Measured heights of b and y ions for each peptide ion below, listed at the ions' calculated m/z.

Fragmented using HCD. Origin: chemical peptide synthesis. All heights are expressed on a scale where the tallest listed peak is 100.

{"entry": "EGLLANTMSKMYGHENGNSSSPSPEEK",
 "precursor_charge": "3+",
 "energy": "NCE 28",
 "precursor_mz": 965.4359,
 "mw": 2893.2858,
 "mass_to_charge": [147.113, 187.071, 276.155, 300.155, 413.239, 502.251, 686.336, 767.363, 773.368, 831.884, 859.866, 860.400, 947.432, 989.434, 1032.950, 1098.470, 1118.496, 1148.994, 1197.028, 1206.016, 1232.539, 1241.534, 1298.076, 1361.582],
 "ab": [9, 27, 18, 45, 18, 45, 36, 9, 18, 9, 18, 18, 27, 18, 18, 27, 18, 45, 18, 73, 45, 100, 36, 27],
 "ann": ["y1", "b2", "y2", "b3", "b4", "y4", "y6", "b14++", "y7", "b15++", "y16++", "y8", "y9", "y18++", "y19++", "y20++", "y11", "y21++", "b23++", "y22++", "y12", "y23++", "y24++", "y13"]}

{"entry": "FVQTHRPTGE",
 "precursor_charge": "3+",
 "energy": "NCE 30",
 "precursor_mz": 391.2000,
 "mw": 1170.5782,
 "mass_to_charge": [148.060, 247.144, 348.675, 399.199, 403.182, 463.228, 512.770, 559.283, 696.342, 797.390],
 "ab": [28, 11, 22, 32, 29, 17, 100, 31, 48, 81],
 "ann": ["y1", "b2", "y6++", "y7++", "y4", "y8++", "b9++", "y5", "y6", "y7"]}

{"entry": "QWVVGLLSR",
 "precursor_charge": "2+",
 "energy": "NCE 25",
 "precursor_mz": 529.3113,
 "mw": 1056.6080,
 "mass_to_charge": [175.119, 262.151, 315.145, 322.708, 372.242, 375.235, 414.214, 465.282, 488.319, 513.282, 545.341, 644.409, 743.477, 929.557],
 "ab": [2, 9, 18, 4, 5, 19, 12, 1, 9, 2, 100, 65, 44, 3],
 "ann": ["y1", "y2", "b2", "y6++", "y7++", "y3", "b3", "y8++", "y4", "b4", "y5", "y6", "y7", "y8"]}

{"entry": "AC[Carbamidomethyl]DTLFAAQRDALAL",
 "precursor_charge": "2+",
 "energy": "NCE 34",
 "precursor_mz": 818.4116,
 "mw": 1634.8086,
 "mass_to_charge": [132.102, 203.139, 232.075, 347.102, 448.150, 561.234, 658.388, 708.302, 779.339, 786.447, 857.484, 928.521, 1075.589, 1134.536, 1188.674, 1249.563, 1289.721, 1320.600, 1404.748, 1433.684, 1504.721],
 "ab": [9, 13, 42, 24, 24, 7, 13, 6, 3, 20, 37, 59, 100, 3, 22, 11, 13, 14, 20, 6, 3],
 "ann": ["y1", "y2", "b2", "b3", "b4", "b5", "y6", "b6", "b7", "y7", "y8", "y9", "y10", "b10", "y11", "b11", "y12", "b12", "y13", "b13", "b14"]}

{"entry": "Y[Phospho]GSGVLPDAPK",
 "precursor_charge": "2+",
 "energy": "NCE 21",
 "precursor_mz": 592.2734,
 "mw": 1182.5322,
 "mass_to_charge": [147.113, 244.166, 301.058, 315.203, 388.090, 430.230, 442.248, 445.112, 470.759, 527.282, 544.180, 640.366, 657.264, 739.435, 754.317, 796.456, 869.344, 883.488, 940.381],
 "ab": [2, 17, 10, 6, 15, 2, 4, 5, 1, 100, 50, 88, 48, 10, 1, 24, 3, 9, 12],
 "ann": ["y1", "y2", "b2", "y3", "b3", "y4", "y9++", "b4", "y10++", "y5", "b5", "y6", "b6", "y7", "b7", "y8", "b8", "y9", "b9"]}

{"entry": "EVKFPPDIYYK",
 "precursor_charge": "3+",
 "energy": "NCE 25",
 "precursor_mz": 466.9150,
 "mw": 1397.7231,
 "mass_to_charge": [147.113, 229.118, 237.123, 293.665, 310.176, 357.213, 399.705, 448.232, 473.239, 504.282, 585.813, 586.324, 601.334, 635.348, 701.350, 798.403, 813.414, 895.456, 926.498, 1042.524],
 "ab": [16, 3, 3, 12, 36, 3, 16, 34, 88, 22, 16, 66, 9, 2, 90, 100, 7, 10, 2, 3],
 "ann": ["y1", "b2", "y3++", "y4++", "y2", "b3", "y6++", "y7++", "y3", "b4", "y9++", "y4", "b5", "y10++", "y5", "y6", "b7", "y7", "b8", "y8"]}

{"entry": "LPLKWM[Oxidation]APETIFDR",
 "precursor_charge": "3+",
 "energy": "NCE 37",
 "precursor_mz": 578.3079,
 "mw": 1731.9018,
 "mass_to_charge": [175.119, 211.144, 290.146, 437.214, 439.224, 550.298, 651.346, 705.348, 761.890, 780.389, 785.438, 810.416, 856.475, 877.441, 948.479, 1095.514, 1281.593],
 "ab": [52, 25, 9, 48, 18, 29, 73, 16, 10, 39, 2, 8, 7, 100, 36, 11, 13],
 "ann": ["y1", "b2", "y2", "y3", "y7++", "y4", "y5", "y11++", "y12++", "y6", "b6", "y13++", "b7", "y7", "y8", "y9", "y10"]}

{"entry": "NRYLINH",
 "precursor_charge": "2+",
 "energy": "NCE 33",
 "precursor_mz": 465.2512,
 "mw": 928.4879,
 "mass_to_charge": [156.077, 270.120, 271.151, 383.204, 408.230, 434.215, 496.288, 547.299, 660.383, 774.426],
 "ab": [100, 22, 13, 5, 1, 12, 2, 41, 38, 63],
 "ann": ["y1", "y2", "b2", "y3", "y6++", "b3", "y4", "b4", "b5", "b6"]}

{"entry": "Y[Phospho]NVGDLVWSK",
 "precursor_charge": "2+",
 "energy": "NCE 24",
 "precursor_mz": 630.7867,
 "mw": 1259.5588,
 "mass_to_charge": [147.113, 234.145, 358.080, 420.224, 452.250, 457.148, 509.272, 514.170, 519.293, 629.197, 632.377, 742.281, 747.404, 804.425, 841.349, 903.493, 1017.536, 1027.428, 1114.460],
 "ab": [5, 21, 61, 42, 1, 36, 2, 3, 12, 3, 12, 7, 12, 100, 11, 34, 3, 5, 1],
 "ann": ["y1", "y2", "b2", "y3", "y8++", "b3", "y9++", "b4", "y4", "b5", "y5", "b6", "y6", "y7", "b7", "y8", "y9", "b8", "b9"]}

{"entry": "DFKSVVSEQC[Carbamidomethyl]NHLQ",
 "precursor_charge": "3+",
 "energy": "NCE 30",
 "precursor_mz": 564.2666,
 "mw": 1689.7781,
 "mass_to_charge": [147.076, 260.160, 263.103, 336.150, 338.687, 382.203, 397.219, 400.179, 446.724, 478.230, 508.217, 511.262, 577.298, 590.769, 671.293, 676.366, 714.849, 716.320, 763.398, 799.352, 892.441, 928.394, 1015.426, 1020.500],
 "ab": [67, 17, 9, 11, 5, 8, 27, 19, 2, 19, 11, 42, 75, 2, 100, 63, 8, 7, 19, 45, 13, 16, 23, 3],
 "ann": ["y1", "y2", "b2", "y5++", "b6++", "b7++", "y3", "y6++", "b8++", "b4", "y8++", "y4", "b5", "b10++", "y5", "b6", "y12++", "b12++", "b7", "y6", "b8", "y7", "y8", "b9"]}

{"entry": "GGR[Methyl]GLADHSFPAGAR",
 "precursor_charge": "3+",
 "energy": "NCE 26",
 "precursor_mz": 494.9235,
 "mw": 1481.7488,
 "mass_to_charge": [175.119, 236.137, 303.178, 374.215, 389.701, 421.717, 433.217, 471.267, 506.752, 526.310, 555.278, 590.797, 618.336, 641.337, 654.826, 705.368, 778.395, 1012.496],
 "ab": [4, 10, 2, 5, 48, 12, 74, 100, 25, 3, 3, 3, 33, 27, 3, 39, 3, 3],
 "ann": ["y1", "y5++", "y3", "y4", "b8++", "y8++", "b9++", "y5", "b10++", "b6", "b11++", "b12++", "y6", "b7", "b14++", "y7", "b8", "b10"]}

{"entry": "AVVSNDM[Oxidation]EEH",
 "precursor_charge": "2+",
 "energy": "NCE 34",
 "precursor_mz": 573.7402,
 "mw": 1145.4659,
 "mass_to_charge": [156.077, 171.113, 270.181, 285.119, 357.213, 395.637, 414.162, 439.153, 488.687, 561.197, 676.224, 790.267, 877.299, 976.368],
 "ab": [36, 100, 12, 15, 3, 4, 10, 6, 5, 15, 13, 24, 73, 36],
 "ann": ["y1", "b2", "b3", "y2", "b4", "y6++", "y3", "y7++", "y8++", "y4", "y5", "y6", "y7", "y8"]}

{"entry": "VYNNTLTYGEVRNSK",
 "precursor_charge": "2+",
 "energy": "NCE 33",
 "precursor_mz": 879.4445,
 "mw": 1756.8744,
 "mass_to_charge": [263.139, 377.182, 491.225, 504.289, 592.273, 603.357, 748.379, 789.421, 829.910, 952.485, 1053.532, 1166.616, 1267.664, 1381.707, 1495.750],
 "ab": [31, 11, 7, 17, 9, 35, 19, 60, 14, 61, 100, 62, 37, 25, 20],
 "ann": ["b2", "b3", "b4", "y4", "b5", "y5", "y13++", "y7", "y14++", "y8", "y9", "y10", "y11", "y12", "y13"]}

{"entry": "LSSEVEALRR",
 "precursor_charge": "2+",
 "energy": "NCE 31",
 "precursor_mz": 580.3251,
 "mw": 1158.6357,
 "mass_to_charge": [175.119, 201.123, 288.155, 322.696, 331.220, 372.230, 417.198, 436.751, 444.304, 480.267, 515.341, 523.783, 644.384, 716.346, 743.452, 872.495, 959.527, 985.531, 1046.559],
 "ab": [100, 35, 4, 4, 6, 73, 25, 10, 8, 62, 37, 65, 25, 4, 15, 8, 13, 60, 12],
 "ann": ["y1", "b2", "b3", "y5++", "y2", "y6++", "b4", "y7++", "y3", "y8++", "y4", "y9++", "y5", "b7", "y6", "y7", "y8", "b9", "y9"]}